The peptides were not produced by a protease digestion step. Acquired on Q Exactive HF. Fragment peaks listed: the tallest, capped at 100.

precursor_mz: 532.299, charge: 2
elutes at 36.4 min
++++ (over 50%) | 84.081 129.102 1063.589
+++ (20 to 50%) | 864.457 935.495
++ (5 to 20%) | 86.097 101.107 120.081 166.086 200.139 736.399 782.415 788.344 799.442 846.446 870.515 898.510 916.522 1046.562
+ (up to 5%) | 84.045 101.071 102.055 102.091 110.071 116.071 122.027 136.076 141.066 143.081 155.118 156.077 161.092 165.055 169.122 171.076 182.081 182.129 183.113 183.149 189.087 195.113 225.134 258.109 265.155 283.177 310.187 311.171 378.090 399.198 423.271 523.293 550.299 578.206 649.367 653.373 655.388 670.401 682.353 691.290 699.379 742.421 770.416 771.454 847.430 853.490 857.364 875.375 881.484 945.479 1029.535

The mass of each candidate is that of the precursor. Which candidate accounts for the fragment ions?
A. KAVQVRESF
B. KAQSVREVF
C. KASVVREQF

Best fit: B
Totals of matched b and y ions: 5 for A, 11 for B and 5 for C.

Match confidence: secure, 99%
Matched peaks: immonium E-H2O at 84.045, immonium K-NH3 at 84.081, immonium Q at 101.071, a1 at 101.107, immonium E at 102.055, immonium F at 120.081, y1 at 166.086, b2-H2O at 182.129, b2-NH3 at 183.113, b2 at 200.139, y2 at 265.155, b3-H2O at 310.187, b3-NH3 at 311.171, precursor-H2O++ at 523.293, y4 at 550.299, y5 at 649.367, b6-NH3 at 653.373, b6 at 670.401, y6 at 736.399, b7-NH3 at 782.415, b7 at 799.442, y7-H2O at 846.446, y7-NH3 at 847.430, y7 at 864.457, a8 at 870.515, b8-NH3 at 881.484, b8 at 898.510, y8 at 935.495, precursor at 1063.589